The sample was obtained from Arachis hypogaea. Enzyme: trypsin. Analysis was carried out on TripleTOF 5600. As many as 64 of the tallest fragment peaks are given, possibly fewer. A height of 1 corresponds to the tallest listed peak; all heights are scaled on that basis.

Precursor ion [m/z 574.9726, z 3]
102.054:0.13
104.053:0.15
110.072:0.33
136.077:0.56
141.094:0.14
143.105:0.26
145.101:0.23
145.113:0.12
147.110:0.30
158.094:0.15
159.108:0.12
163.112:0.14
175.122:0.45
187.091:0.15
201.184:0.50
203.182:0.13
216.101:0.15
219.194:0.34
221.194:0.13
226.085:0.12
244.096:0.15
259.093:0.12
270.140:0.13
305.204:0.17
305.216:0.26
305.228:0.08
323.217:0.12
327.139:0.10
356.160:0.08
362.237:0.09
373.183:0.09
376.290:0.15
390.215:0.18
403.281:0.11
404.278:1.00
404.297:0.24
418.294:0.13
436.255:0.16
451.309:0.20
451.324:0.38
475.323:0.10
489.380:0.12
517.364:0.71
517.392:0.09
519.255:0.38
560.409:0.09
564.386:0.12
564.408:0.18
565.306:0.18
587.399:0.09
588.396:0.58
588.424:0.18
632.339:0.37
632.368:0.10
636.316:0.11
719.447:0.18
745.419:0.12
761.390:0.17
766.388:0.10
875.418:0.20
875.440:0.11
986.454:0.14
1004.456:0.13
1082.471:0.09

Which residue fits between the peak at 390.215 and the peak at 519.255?
The gap is 129.040, which matches glutamate (E), residue mass 129.043.

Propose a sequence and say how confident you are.
(itraq8)-VLAMENELEQSR (prob. 0.99)

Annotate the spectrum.
404.278: b1 | 517.364: b2 | 588.396: b3 | 175.122: y1 | 519.255: y4 | 632.339: y5 | 305.216: cleaved tag | 875.418: y7 | 719.447: b4 | 390.215: y3 | 761.390: y6 | 104.053: imm M | 158.094: y1-NH3 | 376.290: a1 | 986.454: y8-H2O | 1004.456: y8 | 560.409: a3 | 373.183: y3-NH3

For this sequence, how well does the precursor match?
The m/z calculates to 574.9714, so the error is +2.0 ppm.